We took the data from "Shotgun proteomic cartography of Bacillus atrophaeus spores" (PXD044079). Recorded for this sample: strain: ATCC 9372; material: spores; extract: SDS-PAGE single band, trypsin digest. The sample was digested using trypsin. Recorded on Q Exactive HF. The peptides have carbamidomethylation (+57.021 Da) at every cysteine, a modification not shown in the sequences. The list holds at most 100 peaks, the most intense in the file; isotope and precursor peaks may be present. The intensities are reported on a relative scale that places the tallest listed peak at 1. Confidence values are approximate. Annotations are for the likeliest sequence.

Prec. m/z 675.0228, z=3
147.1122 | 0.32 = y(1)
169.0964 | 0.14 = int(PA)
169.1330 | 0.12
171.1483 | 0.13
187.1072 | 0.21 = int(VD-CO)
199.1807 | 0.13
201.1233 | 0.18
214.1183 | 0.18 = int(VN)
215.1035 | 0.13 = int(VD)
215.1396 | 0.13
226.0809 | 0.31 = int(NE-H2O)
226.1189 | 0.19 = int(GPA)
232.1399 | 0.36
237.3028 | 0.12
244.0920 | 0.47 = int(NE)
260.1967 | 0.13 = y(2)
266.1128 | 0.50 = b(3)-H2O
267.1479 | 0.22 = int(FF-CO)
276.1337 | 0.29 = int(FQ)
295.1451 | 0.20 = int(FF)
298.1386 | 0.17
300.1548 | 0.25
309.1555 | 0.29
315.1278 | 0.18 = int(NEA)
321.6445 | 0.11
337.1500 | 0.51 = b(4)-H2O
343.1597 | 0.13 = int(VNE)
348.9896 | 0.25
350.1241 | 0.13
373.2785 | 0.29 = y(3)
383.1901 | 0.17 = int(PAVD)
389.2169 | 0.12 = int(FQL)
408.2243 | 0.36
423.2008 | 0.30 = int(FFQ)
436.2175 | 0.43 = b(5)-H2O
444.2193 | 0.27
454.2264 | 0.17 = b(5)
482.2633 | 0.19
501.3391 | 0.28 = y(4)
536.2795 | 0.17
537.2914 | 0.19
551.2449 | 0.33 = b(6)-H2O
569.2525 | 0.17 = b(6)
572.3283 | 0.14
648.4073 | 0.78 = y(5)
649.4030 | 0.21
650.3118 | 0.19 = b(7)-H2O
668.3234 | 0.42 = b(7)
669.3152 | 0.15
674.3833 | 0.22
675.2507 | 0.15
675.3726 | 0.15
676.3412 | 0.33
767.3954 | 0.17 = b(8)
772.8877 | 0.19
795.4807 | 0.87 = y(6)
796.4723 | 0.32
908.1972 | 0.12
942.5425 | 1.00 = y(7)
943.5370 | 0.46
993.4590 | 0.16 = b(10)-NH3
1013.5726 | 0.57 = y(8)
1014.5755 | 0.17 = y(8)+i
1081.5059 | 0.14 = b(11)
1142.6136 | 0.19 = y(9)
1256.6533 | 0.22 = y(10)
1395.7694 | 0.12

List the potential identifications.
EGPAVDVVNEAFFFQLIK
How sure: 99%